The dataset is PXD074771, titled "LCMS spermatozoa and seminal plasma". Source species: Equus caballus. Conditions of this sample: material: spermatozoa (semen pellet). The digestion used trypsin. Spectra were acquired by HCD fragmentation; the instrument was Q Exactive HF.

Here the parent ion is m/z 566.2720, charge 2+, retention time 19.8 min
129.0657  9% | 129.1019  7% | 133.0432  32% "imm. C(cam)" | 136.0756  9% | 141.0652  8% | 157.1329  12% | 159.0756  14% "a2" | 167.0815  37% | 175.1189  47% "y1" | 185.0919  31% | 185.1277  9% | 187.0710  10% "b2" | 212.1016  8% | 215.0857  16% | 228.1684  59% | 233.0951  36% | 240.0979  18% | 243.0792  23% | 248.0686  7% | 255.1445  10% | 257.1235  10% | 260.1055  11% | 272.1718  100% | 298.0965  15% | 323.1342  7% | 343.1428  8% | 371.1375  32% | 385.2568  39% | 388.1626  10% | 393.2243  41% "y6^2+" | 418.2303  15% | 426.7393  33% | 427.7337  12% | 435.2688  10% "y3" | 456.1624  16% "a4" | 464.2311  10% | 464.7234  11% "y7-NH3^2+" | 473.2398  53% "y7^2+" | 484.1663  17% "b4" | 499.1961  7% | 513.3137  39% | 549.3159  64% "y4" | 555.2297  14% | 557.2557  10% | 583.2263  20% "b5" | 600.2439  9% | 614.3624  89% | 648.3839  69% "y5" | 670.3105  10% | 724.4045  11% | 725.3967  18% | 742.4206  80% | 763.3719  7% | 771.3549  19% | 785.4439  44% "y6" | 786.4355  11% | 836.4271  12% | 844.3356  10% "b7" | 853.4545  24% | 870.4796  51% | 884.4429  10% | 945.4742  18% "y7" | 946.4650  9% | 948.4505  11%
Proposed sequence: GEC[Carbamidomethyl]HVNFIR [high, 99%]
Mods: carbamidomethylation on C3
Backbone bonds with an ion: 7 of 8
Order not shown by the fragments: G1-E2
Probably mixed in: EMQQTQLPR [z=2] - 272.1718 = y2 | 385.2568 = y3 | 513.3137 = y4 | 614.3624 = y5 | 742.4206 = y6 | 870.4796 = y7